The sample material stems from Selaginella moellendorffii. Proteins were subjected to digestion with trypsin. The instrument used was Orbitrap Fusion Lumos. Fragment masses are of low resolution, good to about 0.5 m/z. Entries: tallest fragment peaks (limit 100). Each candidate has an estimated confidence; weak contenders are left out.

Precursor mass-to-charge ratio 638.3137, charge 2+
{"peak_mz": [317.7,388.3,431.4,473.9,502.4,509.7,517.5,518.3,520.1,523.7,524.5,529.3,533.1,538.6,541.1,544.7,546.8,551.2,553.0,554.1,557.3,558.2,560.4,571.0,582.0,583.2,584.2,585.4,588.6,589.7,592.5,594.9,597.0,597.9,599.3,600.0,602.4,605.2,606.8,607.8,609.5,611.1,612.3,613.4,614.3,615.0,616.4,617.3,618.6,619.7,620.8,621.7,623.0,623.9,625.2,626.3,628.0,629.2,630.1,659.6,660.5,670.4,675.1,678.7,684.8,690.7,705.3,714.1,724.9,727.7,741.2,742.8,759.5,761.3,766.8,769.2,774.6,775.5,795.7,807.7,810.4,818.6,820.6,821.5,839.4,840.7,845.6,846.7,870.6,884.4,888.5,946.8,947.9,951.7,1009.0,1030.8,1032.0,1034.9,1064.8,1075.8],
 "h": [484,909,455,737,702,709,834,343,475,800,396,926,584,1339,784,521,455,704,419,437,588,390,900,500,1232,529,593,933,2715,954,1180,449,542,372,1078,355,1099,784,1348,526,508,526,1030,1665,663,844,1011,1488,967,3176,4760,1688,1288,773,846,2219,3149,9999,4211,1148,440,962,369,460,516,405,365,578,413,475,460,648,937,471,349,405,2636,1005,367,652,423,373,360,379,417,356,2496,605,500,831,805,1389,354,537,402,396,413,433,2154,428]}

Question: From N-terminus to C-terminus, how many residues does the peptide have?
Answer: A total of 13 residues.

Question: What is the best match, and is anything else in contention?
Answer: LSETADAAEAAAR (confidence 99%)

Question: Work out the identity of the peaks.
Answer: b4 431.4, b5 502.4, y5 517.5, y5 isotope 518.3, y11(2+) 538.6, y12(2+) 582.0, y6 588.6, y6 isotope 589.7, b6-H2O 599.3, b6 617.3, parent-H2O(2+) 629.2, y7 659.6, b7-H2O 670.4, b8 759.5, y8 774.6, y8 isotope 775.5, y9 845.6, y9 isotope 846.7, b9-H2O 870.6, b9 888.5, y10 946.8, y10 isotope 947.9, b11 1030.8, y11 1075.8

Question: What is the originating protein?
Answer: PH domain-containing protein (SELMODRAFT_107863, D8S3F0), residues 227 to 239; number of other genes with the same peptide: 1.